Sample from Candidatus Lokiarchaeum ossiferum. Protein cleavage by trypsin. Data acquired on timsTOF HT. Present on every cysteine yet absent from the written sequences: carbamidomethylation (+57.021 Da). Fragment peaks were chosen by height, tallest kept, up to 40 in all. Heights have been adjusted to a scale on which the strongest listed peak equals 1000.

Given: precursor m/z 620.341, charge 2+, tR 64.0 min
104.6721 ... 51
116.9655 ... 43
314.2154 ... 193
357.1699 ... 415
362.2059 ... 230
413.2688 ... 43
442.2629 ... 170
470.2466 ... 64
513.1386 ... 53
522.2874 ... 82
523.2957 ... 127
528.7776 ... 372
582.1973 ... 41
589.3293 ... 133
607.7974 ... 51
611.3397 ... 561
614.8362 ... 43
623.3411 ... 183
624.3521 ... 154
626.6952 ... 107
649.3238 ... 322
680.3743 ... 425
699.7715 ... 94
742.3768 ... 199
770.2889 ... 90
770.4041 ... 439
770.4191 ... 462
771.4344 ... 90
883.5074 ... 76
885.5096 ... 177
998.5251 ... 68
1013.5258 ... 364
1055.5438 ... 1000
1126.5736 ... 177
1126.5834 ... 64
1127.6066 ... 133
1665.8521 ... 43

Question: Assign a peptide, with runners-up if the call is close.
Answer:
1) LAGDLFTSLFR (0.99)

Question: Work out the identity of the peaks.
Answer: b4 = 357.1699 | internal LFT = 362.2059 | y7^2 = 442.2629 | precursor-H2O^2 = 611.3397 | y5 = 623.3411 | y6 = 770.4191 | y7 = 883.5074 | y8 = 998.5251 | y9 = 1055.5438 | y10 = 1126.5834